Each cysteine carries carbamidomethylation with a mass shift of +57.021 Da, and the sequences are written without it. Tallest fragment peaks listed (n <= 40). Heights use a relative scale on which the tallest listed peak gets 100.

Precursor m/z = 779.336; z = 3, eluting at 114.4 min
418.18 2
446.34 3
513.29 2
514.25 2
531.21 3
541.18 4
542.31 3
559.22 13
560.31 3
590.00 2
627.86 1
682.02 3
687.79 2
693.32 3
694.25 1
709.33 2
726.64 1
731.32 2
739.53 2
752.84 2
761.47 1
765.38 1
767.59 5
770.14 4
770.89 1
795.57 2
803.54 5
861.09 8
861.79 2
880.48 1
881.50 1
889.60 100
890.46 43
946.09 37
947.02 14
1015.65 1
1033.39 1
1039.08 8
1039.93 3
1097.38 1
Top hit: GSDWLGDQDAIHYMCE[Methyl]EAPK (uncertain); alternatively GSDWLGDQDAIHYMCEE[Methyl]APK (outside chance); alternatively GSDWLGDQD[Methyl]AIHYMCEEAPK (outside chance)
Observed mass: 2334.986 Da
Annotated peaks for the first candidate:
418.18 2 = n/a
446.34 3 = b4+
513.29 2 = n/a
514.25 2 = n/a
531.21 3 = a5+
541.18 4 = b5-H2O+
542.31 3 = n/a
559.22 13 = b5+
560.31 3 = b5+ M+1
590.00 2 = n/a
627.86 1 = n/a
682.02 3 = y11++
687.79 2 = n/a
693.32 3 = y17+++
694.25 1 = n/a
709.33 2 = n/a
726.64 1 = n/a
731.32 2 = n/a
739.53 2 = y12++
752.84 2 = n/a
761.47 1 = n/a
765.38 1 = n/a
767.59 5 = n/a
770.14 4 = n/a
770.89 1 = n/a
795.57 2 = n/a
803.54 5 = y13++
861.09 8 = y14++
861.79 2 = n/a
880.48 1 = n/a
881.50 1 = n/a
889.60 100 = y15++
890.46 43 = n/a
946.09 37 = y16++
947.02 14 = n/a
1015.65 1 = n/a
1033.39 1 = n/a
1039.08 8 = y17++
1039.93 3 = n/a
1097.38 1 = n/a

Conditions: Sample origin: Magallana gigas. The protease here was trypsin. Fragmentation by CID. The fragment scans are low resolution (about ±0.5 m/z).